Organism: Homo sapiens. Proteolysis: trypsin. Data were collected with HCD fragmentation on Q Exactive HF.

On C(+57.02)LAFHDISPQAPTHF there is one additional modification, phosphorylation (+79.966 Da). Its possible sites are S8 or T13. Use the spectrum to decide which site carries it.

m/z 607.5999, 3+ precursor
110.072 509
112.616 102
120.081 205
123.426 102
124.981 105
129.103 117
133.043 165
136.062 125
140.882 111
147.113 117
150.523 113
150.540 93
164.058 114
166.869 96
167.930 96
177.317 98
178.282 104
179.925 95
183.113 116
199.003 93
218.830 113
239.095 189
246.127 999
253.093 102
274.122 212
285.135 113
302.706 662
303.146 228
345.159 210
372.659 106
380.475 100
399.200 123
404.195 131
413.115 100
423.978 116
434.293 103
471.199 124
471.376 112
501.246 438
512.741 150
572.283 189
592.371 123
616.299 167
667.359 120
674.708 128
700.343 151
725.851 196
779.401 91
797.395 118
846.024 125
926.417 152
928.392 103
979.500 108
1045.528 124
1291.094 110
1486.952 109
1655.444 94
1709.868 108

The modification must be on S8, not on T13, to fit y4 at 501.246, y5 at 572.283 and y6 at 700.343. Site assignment: S8 (C(+57.02)LAFHDIS(+79.97)PQAPTHF).

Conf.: firm
Identified fragments: 110.072 -> immonium H | 120.081 -> immonium F | 133.043 -> a1 | 246.127 -> a2 | 253.093 -> int HD | 274.122 -> b2 | 285.135 -> y2-H2O | 303.146 -> y2 | 345.159 -> b3 | 372.659 -> b6++ | 399.200 -> y7++ | 404.195 -> y3 | 471.199 -> int AFHD | 501.246 -> y4 | 572.283 -> y5 | 616.299 -> y11-H3PO4++ | 700.343 -> y6 | 797.395 -> y7 | 926.417 -> b8-H3PO4 | 979.500 -> y9-H3PO4